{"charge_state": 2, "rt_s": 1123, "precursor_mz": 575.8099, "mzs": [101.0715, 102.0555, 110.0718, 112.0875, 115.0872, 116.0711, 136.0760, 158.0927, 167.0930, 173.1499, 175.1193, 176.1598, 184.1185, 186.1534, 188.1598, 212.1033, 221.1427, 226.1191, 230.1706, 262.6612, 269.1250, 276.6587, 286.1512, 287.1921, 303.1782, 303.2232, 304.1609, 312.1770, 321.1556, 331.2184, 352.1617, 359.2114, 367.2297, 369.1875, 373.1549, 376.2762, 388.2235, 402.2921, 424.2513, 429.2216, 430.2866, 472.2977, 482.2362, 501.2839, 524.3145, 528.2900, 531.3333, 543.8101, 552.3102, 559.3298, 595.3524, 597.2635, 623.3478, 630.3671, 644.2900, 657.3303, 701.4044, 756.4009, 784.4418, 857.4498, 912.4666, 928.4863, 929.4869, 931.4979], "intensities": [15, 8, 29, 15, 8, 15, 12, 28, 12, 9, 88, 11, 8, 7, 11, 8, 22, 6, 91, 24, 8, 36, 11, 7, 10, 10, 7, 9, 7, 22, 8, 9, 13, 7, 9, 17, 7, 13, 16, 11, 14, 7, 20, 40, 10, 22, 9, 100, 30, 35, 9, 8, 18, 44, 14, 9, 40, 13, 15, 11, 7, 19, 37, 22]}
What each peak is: {"101.0715": "imm Q", "102.0555": "imm E", "112.0875": "imm R-17", "158.0927": "y1-17", "175.1193": "y1", "230.1706": "whole tag", "286.1512": "y2-17", "303.1782": "y2", "303.2232": "a1", "331.2184": "b1", "352.1617": "y6-18^2", "402.2921": "a2", "430.2866": "b2", "528.2900": "y5-64", "531.3333": "a3", "543.8101": "p-64^2", "559.3298": "b3", "630.3671": "b4", "657.3303": "y6-64", "701.4044": "b5", "756.4009": "y7-64", "784.4418": "b6-64"}
Sequence: [TMT6plex]-TVEAAM[Oxidation]QR [0.99]
Precursor mass error: +3.3 ppm
Intensity explained: 51%
Cleavages seen: 7 of 7
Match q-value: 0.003
Protein's organism: Mus musculus
Neutral mass: 1149.605 Da

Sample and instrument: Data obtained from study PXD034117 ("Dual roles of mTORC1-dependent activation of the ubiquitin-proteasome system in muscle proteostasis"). The origin of the sample is Mus musculus. Sample conditions: material: skeletal muscle. The digestion used trypsin. Data were collected on Q Exactive HF.